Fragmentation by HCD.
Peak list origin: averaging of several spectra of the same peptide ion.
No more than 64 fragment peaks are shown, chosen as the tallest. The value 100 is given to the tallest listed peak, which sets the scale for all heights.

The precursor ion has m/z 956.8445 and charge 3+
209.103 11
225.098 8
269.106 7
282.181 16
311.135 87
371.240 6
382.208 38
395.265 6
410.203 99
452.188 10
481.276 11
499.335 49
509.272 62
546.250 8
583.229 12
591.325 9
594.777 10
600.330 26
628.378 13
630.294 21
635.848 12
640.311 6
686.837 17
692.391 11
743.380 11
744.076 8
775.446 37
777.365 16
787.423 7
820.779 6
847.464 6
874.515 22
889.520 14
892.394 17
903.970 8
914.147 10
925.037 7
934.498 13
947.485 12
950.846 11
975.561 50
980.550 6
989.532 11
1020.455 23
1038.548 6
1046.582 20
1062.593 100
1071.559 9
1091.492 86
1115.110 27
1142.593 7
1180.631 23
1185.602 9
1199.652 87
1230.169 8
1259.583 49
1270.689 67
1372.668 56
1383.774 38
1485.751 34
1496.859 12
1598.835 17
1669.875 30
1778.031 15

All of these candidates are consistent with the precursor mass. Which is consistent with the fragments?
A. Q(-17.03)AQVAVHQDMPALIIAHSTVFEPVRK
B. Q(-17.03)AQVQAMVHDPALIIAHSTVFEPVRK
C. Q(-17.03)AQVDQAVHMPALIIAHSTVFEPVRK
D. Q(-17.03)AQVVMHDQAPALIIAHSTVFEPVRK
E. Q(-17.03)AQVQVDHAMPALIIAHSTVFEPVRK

Choose D, Q(-17.03)AQVVMHDQAPALIIAHSTVFEPVRK.

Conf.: firm, 99%
Assignments:
y9 1062.593
b4 410.203
y10 1199.652
b3 311.135
b10 1091.492
y11 1270.689
b5 509.272
b13 1372.668
y8 975.561
b12 1259.583
y4 499.335
y12 1383.774
a4 382.208
y6 775.446
b14 1485.751
b16 1669.875
y20²⁺ 1115.110
y10²⁺ 600.330
b9 1020.455
y21²⁺ 1180.631
y7 874.515
b12²⁺ 630.294
y19²⁺ 1046.582
b8 892.394
b15 1598.835
b13²⁺ 686.837
int. PAL 282.181
b7 777.365
y16 1778.031
y16²⁺ 889.520
y5 628.378
y11²⁺ 635.848
b18²⁺ 947.485
y13 1496.859
a5 481.276
y12²⁺ 692.391
int. AH 209.103
parent-H2O³⁺ 950.846
b14²⁺ 743.380
b11²⁺ 594.777
int. HDQA 452.188
y10-H2O²⁺ 591.325
b22²⁺ 1185.602
b10²⁺ 546.250
y22²⁺ 1230.169
int. HS 225.098
b17²⁺ 903.970
int. MH 269.106
y17²⁺ 925.037
int. PALI 395.265
b6 640.311
y18-NH3²⁺ 980.550